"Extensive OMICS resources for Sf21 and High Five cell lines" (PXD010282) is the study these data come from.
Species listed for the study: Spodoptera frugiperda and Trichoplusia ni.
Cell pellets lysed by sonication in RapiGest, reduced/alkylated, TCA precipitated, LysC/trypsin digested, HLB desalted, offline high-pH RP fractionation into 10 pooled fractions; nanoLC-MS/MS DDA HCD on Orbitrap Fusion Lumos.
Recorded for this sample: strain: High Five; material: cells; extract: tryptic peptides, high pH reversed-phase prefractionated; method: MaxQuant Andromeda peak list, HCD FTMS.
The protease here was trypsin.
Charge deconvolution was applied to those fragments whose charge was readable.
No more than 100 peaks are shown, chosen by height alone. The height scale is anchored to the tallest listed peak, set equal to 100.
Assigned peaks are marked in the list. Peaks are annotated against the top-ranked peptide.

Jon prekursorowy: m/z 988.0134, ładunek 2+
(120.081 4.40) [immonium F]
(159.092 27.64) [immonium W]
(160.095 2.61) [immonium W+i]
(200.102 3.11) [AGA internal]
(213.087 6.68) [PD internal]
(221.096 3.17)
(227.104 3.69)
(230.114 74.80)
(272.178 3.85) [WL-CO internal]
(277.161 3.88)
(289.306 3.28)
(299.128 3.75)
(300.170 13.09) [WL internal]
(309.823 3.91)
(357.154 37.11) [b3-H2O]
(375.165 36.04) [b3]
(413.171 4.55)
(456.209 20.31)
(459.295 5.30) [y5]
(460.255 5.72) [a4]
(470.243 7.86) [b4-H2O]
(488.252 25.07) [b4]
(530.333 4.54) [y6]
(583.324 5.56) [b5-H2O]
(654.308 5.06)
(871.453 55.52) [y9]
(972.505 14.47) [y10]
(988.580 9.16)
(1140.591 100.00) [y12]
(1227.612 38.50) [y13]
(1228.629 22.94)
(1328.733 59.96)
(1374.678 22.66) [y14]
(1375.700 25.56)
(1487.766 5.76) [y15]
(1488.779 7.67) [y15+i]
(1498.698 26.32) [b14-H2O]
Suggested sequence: STWLLFSPATPDEAGALAK
Match probability: 99%
Calculated mass: 1974.0098 Da
Mass error: +1.2 ppm
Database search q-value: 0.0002